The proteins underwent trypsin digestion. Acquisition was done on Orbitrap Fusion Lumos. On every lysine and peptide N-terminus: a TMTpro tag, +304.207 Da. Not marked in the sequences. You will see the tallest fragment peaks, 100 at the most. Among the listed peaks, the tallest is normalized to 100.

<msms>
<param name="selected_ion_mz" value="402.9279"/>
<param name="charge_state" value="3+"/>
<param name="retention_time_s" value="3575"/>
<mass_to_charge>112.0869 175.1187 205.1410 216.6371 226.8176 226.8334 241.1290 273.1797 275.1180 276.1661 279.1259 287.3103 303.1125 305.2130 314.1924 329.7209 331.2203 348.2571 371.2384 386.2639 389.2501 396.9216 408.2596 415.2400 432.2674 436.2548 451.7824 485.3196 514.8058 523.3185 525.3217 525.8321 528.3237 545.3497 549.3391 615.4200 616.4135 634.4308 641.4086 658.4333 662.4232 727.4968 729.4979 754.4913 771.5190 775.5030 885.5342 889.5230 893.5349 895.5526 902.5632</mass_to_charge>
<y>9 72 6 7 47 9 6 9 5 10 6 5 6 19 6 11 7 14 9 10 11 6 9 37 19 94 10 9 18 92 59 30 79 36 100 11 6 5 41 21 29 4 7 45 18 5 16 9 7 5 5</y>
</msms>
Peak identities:
175.1187: y1 +R
331.2203: y2 +R
432.2674: y3 +T
216.6371: y3++
545.3497: y4 +L
273.1797: y4++
658.4333: y5 +I
329.7209: y5++
771.5190: y6 +L
386.2639: y6++
436.2548: b1 +M
549.3391: b2 +L
662.4232: b3 +I
775.5030: b4 +L
314.1924: y2-NH3
415.2400: y3-NH3
528.3237: y4-NH3
641.4086: y5-NH3
754.4913: y6-NH3
408.2596: a1
634.4308: a3
396.9216: precursor-H2O+++
371.2384: LTR internal
112.0869: immonium R-NH3
305.2130: tag ion
Likeliest peptide: MLILTRR
Assignment confidence: 0.99
Also possible: none
Formula: C47[13C]7H100N14[15N]2O12S; Calculated monoisotopic mass: 1205.7603 Da; Explained intensity: 63%; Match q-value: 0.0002; Neutral mass: 1205.762 Da; Residues the ladder does not order: none